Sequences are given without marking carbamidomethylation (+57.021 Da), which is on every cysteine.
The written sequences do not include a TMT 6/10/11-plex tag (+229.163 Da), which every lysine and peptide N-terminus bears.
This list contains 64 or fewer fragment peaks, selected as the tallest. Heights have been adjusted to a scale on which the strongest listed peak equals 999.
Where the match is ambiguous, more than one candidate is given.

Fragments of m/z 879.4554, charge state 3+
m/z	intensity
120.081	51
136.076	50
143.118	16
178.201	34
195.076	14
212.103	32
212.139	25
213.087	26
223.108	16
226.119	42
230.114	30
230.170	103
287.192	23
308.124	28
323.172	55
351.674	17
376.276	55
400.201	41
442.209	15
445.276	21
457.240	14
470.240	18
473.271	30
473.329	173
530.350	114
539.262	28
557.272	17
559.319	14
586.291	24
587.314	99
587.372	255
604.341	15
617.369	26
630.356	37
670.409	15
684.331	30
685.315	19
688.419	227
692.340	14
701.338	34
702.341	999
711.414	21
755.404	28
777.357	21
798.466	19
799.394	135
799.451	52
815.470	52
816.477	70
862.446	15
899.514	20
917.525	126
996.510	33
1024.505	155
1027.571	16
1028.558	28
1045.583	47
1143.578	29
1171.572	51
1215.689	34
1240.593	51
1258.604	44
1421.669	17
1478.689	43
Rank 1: GWNDPPQFSYGLQTQTGGPK
Probability correct: 0.99
Other contenders: n/a
Chemical formula: C114[13C]8H180N28[15N]2O35 | Theoretical neutral mass: 2635.3436 Da | Explained intensity: 88% | Protein: Steroid receptor RNA activator 1 (Sra1, Q80VJ2) | Protein positions: 14-33 | Taxon: Mus musculus | Order not fixed by the main ion series: P6-Q7
Fragment matches: imm. F at 120.081 | imm. Y at 136.076 | internal GGP at 212.103 | internal DP at 213.087 | internal PQ at 226.119 | internal QT at 230.114 | intact tag at 230.170 | b1 at 287.192 | internal SYG at 308.124 | internal PPQ at 323.172 | y1 at 376.276 | a2 at 445.276 | internal PPQF at 470.240 | b2 at 473.271 | y2 at 473.329 | y3 at 530.350 | internal PPQFS at 557.272 | a3 at 559.319 | b3 at 587.314 | y4 at 587.372 | y5-H2O at 670.409 | b4-H2O at 684.331 | b4-NH3 at 685.315 | y5 at 688.419 | b4 at 702.341 | y6-H2O at 798.466 | b5 at 799.394 | y6-NH3 at 799.451 | y6 at 816.477 | y14-NH3^2+ at 862.446 | y7-H2O at 899.514 | y7 at 917.525 | a7 at 996.510 | b7 at 1024.505 | y8-H2O at 1027.571 | y8-NH3 at 1028.558 | y8 at 1045.583 | a8 at 1143.578 | b8 at 1171.572 | y10 at 1215.689 | b9-H2O at 1240.593 | b9 at 1258.604 | b10 at 1421.669 | b11 at 1478.689

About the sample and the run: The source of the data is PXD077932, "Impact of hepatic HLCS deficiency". Sample from Mus musculus. Conditions of this sample: run type: fraction series; material: liver; genotype: Hlcs floxed; time: 24 h fasted; tmt mix: eGFP-injected control and iCre-injected Hlcs liver knockout; fraction: 7. Proteolytic enzyme: trypsin. Acquired on Orbitrap Fusion Lumos with HCD.